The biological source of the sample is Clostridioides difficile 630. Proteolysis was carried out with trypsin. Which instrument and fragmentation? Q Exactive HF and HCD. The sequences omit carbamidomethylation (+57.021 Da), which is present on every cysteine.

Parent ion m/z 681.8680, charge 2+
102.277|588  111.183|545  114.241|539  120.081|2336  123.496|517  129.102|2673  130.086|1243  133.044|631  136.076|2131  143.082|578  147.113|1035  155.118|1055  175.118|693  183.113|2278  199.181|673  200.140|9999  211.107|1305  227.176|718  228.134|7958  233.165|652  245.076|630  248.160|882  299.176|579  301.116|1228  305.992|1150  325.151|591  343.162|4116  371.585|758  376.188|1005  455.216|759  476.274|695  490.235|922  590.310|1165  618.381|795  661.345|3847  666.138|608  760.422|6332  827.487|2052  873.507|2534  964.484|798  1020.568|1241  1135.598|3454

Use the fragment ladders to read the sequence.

The precursor sits at m/z 681.8680 with charge 2+, so the neutral mass is 1361.721 Da.

y series from the C-terminal end, starting value H2O + H+ (19.018):
y1 147.113: +128.095 = K
y2 248.160: +101.047 = T
y4 476.274: +228.114 = a gap, perhaps D + L/I, or E + V
y5 590.310: +114.036 = N
y6 661.345: +71.035 = A
y7 760.422: +99.077 = V
y8 873.507: +113.085 = L/I
y9 1020.568: +147.061 = F
y10 1135.598: +115.030 = D
Taking the last y ion from MH+ leaves 227.13 = a gap, perhaps A + R, or L/I + N, or Q + V

b ladder (N-terminus first), start = proton (1.007):
b2 228.134: +227.127 = a gap, perhaps A + R, or L/I + N, or Q + V
b3 343.162: +115.028 = D
b4 490.235: +147.073 = F

That gives [227.127]DFLVAN[228.114]TK; these steps do not settle the rest. Leu and Ile weigh the same, so both are written L.

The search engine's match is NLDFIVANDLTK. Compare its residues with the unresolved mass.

Gap 227.127 -> NL (227.127)
Gap 228.114 -> DL (228.111)
Calculated mass 1361.719 Da; observed 1361.721 Da.

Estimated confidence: confident, 99%
Labelled peaks: 147.11 [y1 +K], 248.16 [y2 +T], 476.27 [y4 +DL], 590.31 [y5 +N], 661.35 [y6 +A], 760.42 [y7 +V], 873.51 [y8 +I], 1020.57 [y9 +F], 1135.60 [y10 +D], 228.13 [b2 +NL], 343.16 [b3 +D], 490.24 [b4 +F], 129.10 [y1-H2O], 130.09 [y1-NH3], 211.11 [b2-NH3], 325.15 [b3-H2O], 200.14 [a2], 301.12 [int(AND)], 376.19 [int(LDF)], 120.08 [immonium F]